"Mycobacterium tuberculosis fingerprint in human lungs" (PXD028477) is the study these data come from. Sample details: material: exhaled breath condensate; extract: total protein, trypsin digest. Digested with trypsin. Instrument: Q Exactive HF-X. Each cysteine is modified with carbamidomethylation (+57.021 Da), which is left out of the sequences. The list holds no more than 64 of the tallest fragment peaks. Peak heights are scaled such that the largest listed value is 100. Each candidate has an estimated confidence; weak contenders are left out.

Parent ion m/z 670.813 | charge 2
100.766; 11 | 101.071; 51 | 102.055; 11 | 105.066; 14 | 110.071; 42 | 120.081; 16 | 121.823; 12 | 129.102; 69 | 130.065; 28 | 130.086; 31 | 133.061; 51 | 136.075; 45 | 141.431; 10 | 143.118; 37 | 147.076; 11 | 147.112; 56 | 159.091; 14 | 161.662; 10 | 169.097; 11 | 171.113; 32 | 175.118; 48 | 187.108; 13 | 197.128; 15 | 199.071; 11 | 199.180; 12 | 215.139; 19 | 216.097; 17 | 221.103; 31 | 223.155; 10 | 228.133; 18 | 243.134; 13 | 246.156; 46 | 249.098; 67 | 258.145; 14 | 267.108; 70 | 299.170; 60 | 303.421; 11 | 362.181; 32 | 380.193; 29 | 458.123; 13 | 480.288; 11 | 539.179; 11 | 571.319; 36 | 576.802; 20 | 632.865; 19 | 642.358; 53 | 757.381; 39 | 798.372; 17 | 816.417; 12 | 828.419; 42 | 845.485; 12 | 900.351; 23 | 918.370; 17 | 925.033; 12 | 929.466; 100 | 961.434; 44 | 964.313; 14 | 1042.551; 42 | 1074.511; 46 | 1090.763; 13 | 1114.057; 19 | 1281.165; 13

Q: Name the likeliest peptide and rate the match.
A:
* EHLYEMDYLK [99%]

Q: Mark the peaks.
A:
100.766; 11 [unknown] | 101.071; 51 [unknown] | 102.055; 11 [a1] | 105.066; 14 [unknown] | 110.071; 42 [imm. H] | 120.081; 16 [unknown] | 121.823; 12 [unknown] | 129.102; 69 [y1-H2O] | 130.065; 28 [unknown] | 130.086; 31 [y1-NH3] | 133.061; 51 [unknown] | 136.075; 45 [imm. Y] | 141.431; 10 [unknown] | 143.118; 37 [unknown] | 147.076; 11 [unknown] | 147.112; 56 [y1] | 159.091; 14 [unknown] | 161.662; 10 [unknown] | 169.097; 11 [unknown] | 171.113; 32 [unknown] | 175.118; 48 [unknown] | 187.108; 13 [unknown] | 197.128; 15 [unknown] | 199.071; 11 [unknown] | 199.180; 12 [unknown] | 215.139; 19 [unknown] | 216.097; 17 [unknown] | 221.103; 31 [unknown] | 223.155; 10 [unknown] | 228.133; 18 [unknown] | 243.134; 13 [unknown] | 246.156; 46 [unknown] | 249.098; 67 [b2-H2O] | 258.145; 14 [unknown] | 267.108; 70 [b2] | 299.170; 60 [unknown] | 303.421; 11 [unknown] | 362.181; 32 [b3-H2O] | 380.193; 29 [b3] | 458.123; 13 [unknown] | 480.288; 11 [unknown] | 539.179; 11 [internal YEMD] | 571.319; 36 [unknown] | 576.802; 20 [unknown] | 632.865; 19 [unknown] | 642.358; 53 [unknown] | 757.381; 39 [unknown] | 798.372; 17 [y6] | 816.417; 12 [unknown] | 828.419; 42 [unknown] | 845.485; 12 [unknown] | 900.351; 23 [b7-H2O] | 918.370; 17 [b7] | 925.033; 12 [unknown] | 929.466; 100 [unknown] | 961.434; 44 [y7] | 964.313; 14 [unknown] | 1042.551; 42 [unknown] | 1074.511; 46 [y8] | 1090.763; 13 [unknown] | 1114.057; 19 [unknown] | 1281.165; 13 [unknown]
Another precursor seems to contribute: AVQLTADAPLDAR, charge 2, m/z 670.86; its peaks: 171.11 [b2] | 175.12 [y1] | 246.16 [y2] | 299.17 [b3] | 571.32 [y5] | 642.36 [y6] | 757.38 [y7] | 828.42 [y8] | 929.47 [y9] | 1042.55 [y10]